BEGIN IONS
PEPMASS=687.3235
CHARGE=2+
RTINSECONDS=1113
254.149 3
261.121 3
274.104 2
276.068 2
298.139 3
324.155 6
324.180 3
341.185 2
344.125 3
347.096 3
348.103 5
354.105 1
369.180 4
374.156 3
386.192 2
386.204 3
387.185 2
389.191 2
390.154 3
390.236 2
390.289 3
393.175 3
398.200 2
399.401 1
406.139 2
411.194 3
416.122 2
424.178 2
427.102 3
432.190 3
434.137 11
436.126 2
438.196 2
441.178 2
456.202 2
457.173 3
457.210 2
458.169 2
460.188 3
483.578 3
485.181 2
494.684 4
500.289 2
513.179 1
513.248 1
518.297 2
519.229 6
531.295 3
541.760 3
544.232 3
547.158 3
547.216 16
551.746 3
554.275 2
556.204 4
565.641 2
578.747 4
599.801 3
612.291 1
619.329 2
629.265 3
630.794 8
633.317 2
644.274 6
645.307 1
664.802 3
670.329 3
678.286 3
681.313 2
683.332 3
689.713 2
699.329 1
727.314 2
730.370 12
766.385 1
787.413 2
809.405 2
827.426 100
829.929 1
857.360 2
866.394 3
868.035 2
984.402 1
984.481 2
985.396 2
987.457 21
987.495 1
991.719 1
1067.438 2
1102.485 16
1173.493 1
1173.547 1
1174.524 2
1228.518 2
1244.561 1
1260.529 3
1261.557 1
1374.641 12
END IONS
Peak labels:
b3-18	254.149
internal SAD	274.104
b4-18	369.180
b4	387.185
y4	390.236
internal SADC[+57.0215]	434.137
internal PPDQ	438.196
y5-18	500.289
y5	518.297
b5	547.216
y10^2	551.746
y11-17^2	578.747
y6	633.317
b6	644.274
y7	730.370
y8-18	809.405
y8	827.426
b9	984.402
y9	987.457
b10-18	1067.438
y10	1102.485
y12	1260.529
Matches:
1. LSADC[+57.0215]PPDQTAAK (confidence 0.99)
Molecular formula: C56H92N16O22S | Share of listed intensity explained: 53% | Cleavages seen: 8 of 12 | Organism: Caulobacter vibrioides

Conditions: Species sampled: Caulobacter vibrioides NA1000. The digestion used trypsin. Measured on timsTOF Pro.